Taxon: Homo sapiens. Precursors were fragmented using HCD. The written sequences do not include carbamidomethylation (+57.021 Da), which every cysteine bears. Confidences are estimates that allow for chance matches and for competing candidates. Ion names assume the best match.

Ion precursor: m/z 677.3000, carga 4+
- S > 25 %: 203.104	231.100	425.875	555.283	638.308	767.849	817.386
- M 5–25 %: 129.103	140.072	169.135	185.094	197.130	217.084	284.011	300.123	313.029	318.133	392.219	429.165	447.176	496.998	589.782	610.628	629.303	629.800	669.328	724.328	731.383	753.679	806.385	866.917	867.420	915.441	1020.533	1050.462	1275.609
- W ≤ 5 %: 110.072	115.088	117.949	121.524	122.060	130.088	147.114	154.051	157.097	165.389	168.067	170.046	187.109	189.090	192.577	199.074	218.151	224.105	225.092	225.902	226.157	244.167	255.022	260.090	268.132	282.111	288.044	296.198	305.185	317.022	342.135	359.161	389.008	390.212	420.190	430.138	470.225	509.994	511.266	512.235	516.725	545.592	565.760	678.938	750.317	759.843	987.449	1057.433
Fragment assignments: y1 +K = 147.114, y2 +A = 218.151, y3 +S = 305.185, y4 +S = 392.219, y5 +Y = 555.283, y6 +N = 669.328, y7 +H = 806.385, y9 +ED = 1050.462, y10++ +K = 589.782, y11 +P = 1275.609, y11++ = 638.308, y11+++ = 425.875, y13++ +GD = 724.328, y14++ +S = 767.849, y14+++ = 512.235, y15++ +V = 817.386, y16++ +V = 866.917, y17++ +P = 915.441, y17+++ = 610.628, b2 +(carb)-ES = 260.090, y1-H2O = 129.103, y1-NH3 = 130.088, y9-H2O++ = 516.725, y11-H2O++ = 629.303, y11-NH3++ = 629.800, internal PS-CO = 157.097, internal PV-CO = 169.135, internal PS = 185.094, internal VS = 187.109, internal SE-CO = 189.090, internal PV = 197.130, internal SE-H2O = 199.074, internal SE = 217.084, internal PK = 226.157, internal PVV = 296.198, internal VSGD = 359.161, imm(H) = 110.072, y16++ iso1 = 867.420
Hits:
1. (carb)-ESEPSCGSPVVSGDPKEDHNYSSAK (prob. 99%)
Share of listed intensity explained: 64% | Bonds covered: 16 of 24 | Protein: Forkhead box protein N3 (FOXN3, O00409) | Location: 317-341 | Precursor neutral mass: 2705.171 Da